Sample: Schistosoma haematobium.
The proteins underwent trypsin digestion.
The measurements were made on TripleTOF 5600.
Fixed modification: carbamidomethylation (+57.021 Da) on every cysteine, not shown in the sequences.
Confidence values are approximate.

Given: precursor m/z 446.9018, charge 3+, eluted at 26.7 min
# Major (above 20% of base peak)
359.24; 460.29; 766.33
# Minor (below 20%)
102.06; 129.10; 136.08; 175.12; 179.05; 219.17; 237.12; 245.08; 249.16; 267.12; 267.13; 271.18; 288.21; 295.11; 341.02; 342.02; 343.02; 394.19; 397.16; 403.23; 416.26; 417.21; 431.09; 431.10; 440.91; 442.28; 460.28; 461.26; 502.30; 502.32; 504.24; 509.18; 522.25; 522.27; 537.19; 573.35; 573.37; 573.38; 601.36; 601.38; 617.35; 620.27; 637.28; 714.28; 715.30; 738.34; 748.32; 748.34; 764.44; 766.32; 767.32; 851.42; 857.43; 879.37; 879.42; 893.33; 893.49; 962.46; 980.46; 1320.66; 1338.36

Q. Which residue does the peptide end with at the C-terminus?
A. R, arginine.

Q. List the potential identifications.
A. KTYEDEITALR
Probability: 0.99
Also possible: none

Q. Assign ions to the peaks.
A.
175.12  y1
288.21  y2
359.24  y3
460.29  y4
573.37  y5
522.25  b4
637.28  b5
766.32  b6
879.42  b7
980.46  b8
271.18  y2-NH3
442.28  y4-H2O
504.24  b4-H2O
748.32  b6-H2O
962.46  b8-H2O
851.42  a7
102.06  E immonium
136.08  Y immonium

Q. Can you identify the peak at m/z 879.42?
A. The peak at m/z 879.42 is the ion b7, which here means the first 7 residues (KTYEDEI), charge 1+.

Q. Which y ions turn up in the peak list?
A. y1, y2, y3, y4 and y5.

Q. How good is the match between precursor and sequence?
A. Calculation gives m/z 446.9015, hence an error of +0.7 ppm.

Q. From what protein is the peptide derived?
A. Lamin A C (LMNB2_1, A0A922LJ96), residues 109 to 119.